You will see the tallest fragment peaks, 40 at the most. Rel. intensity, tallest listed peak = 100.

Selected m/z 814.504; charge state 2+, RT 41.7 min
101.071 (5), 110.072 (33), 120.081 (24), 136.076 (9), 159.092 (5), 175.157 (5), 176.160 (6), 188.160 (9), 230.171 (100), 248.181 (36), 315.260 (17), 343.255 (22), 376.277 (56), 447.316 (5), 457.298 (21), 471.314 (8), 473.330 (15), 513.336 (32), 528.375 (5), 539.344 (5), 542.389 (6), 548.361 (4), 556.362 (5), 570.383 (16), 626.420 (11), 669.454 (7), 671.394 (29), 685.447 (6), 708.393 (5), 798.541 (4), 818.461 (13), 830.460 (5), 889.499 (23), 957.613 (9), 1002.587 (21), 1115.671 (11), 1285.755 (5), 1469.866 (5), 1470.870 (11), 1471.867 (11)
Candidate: [+229.1629]-LNVDFALIHK[+229.1629]
Estimated probability: 99%
Mods: a TMT 6/10/11-plex tag on the N-terminus and a TMT 6/10/11-plex tag on K10; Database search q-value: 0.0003; Neutral mass: 1626.993 Da; Order not fixed by the main ion series: none
Identified fragments:
mz,ion
110.07,imm. H
120.08,imm. F
230.17,intact tag
315.26,a1
343.26,b1
376.28,y1
457.30,b2
513.34,y2
528.38,a3
539.34,b3-17
556.36,b3
626.42,y3
671.39,b4
818.46,b5
889.50,b6
957.61,y6
1002.59,b7
1115.67,b8
1285.76,y9

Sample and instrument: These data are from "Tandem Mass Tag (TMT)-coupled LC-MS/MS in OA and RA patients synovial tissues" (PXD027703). The sample analysed here came from Homo sapiens. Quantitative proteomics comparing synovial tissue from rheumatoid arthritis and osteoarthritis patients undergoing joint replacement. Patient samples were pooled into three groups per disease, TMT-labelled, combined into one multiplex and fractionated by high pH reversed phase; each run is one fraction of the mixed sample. Conditions of this sample: run type: fraction series; material: synovial tissue; mixed groups: rheumatoid arthritis pools and osteoarthritis pools; extract: high pH reversed-phase peptide fraction. Digested with trypsin. Instrument and fragmentation method: Q Exactive, HCD.